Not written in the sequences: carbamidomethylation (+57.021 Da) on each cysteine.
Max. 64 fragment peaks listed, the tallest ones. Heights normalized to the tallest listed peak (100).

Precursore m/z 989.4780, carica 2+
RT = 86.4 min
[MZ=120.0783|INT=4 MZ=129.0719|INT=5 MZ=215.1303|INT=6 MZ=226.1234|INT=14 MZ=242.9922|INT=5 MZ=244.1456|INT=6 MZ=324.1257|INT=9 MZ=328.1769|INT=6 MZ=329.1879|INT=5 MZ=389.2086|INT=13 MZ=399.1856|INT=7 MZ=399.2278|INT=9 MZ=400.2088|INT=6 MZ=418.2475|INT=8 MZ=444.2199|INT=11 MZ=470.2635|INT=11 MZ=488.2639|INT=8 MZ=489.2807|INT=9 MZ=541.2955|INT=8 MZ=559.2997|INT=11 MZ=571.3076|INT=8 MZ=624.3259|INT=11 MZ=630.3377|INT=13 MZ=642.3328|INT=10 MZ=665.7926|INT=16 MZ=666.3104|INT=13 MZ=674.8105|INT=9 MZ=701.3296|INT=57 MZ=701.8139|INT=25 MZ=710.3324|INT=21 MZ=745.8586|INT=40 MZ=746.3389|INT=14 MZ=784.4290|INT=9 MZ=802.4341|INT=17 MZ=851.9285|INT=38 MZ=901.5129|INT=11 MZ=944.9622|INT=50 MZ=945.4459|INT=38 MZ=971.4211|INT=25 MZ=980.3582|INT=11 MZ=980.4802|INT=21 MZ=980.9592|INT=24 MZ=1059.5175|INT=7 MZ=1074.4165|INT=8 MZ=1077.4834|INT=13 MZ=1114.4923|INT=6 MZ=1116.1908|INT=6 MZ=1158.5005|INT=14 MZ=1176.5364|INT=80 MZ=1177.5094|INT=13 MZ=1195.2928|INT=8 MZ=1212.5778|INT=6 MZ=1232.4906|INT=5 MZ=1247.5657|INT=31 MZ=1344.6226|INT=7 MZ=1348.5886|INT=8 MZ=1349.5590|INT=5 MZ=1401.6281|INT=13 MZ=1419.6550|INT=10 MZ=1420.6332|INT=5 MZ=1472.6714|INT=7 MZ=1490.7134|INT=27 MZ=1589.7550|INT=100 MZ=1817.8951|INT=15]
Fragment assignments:
m/z 389.2086: y4
m/z 488.2639: y5 +V
m/z 559.2997: y6 +A
m/z 630.3377: y7 +A
m/z 802.4341: y9 +AT
m/z 901.5129: y10 +V
m/z 1176.5364: b12
m/z 1247.5657: b13 +A
m/z 1348.5886: b14 +T
m/z 1419.6550: b15 +A
m/z 1490.7134: b16 +A
m/z 1589.7550: b17 +V
m/z 1817.8951: b19 +LD
m/z 470.2635: y5-18
m/z 541.2955: y6-18
m/z 784.4290: y9-18
m/z 1158.5005: b12-18
m/z 1401.6281: b15-18
m/z 1472.6714: b16-18
m/z 980.4802: p-18^2+
m/z 980.9592: p-17^2+
m/z 399.2278: int. AVLD
m/z 120.0783: imm F
Plausible peptides: {"TASEGGFQNNAVATAAVLDAA": "high, 90%"}
Modified residues: none
Monoisotopic mass: 1976.9439 Da
Mass error: -1.3 ppm
Intensity explained: 45%
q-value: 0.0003
Neutral mass: 1976.941 Da
Specificity: one end was not made by the enzyme
Order not fixed by the main ion series: T1-A11, L18-D19

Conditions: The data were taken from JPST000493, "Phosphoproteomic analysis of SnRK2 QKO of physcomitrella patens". The sample: organism: Physcomitrella patens. Proteins were proteolysed with trypsin. Instrument of acquisition: TripleTOF 5600.